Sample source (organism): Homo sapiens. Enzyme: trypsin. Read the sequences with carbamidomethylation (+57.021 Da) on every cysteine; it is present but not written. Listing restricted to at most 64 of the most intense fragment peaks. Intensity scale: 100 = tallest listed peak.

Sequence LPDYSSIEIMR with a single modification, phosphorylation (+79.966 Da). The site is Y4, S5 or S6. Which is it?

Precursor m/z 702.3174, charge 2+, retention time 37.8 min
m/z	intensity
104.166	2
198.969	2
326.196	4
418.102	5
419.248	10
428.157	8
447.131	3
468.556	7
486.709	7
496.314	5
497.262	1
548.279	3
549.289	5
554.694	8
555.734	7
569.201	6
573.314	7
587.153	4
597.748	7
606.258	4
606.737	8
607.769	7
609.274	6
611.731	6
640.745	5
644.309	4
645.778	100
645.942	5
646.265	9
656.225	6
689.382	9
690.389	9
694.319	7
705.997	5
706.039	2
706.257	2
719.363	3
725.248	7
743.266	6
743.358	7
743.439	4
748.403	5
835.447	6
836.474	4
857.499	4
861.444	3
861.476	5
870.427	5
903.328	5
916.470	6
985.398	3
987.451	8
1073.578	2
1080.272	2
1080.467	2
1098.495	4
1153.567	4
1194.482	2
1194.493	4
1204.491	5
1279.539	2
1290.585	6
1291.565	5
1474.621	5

The modification sits at Y4, so the peptide is LPDY[Phospho]SSIEIMR. Ion(s) b4+ at 569.201 and y7+ at 835.447: match for Y4, no match for S5. ion(s): b4+ at 569.201, b5+ at 656.225 and y7+ at 835.447 | fits: Y4 | does not fit: S6.

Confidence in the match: confident, 99%
Ion assignments: 418.102 -> int(Y[Phospho]SS), 419.248 -> y3+, 548.279 -> y4+, 569.201 -> b4+, 645.778 -> y10++, 656.225 -> b5+, 725.248 -> b6-H2O+, 743.266 -> b6+, 748.403 -> y6+, 835.447 -> y7+, 985.398 -> b8+, 1080.467 -> b9-H2O+, 1098.495 -> b9+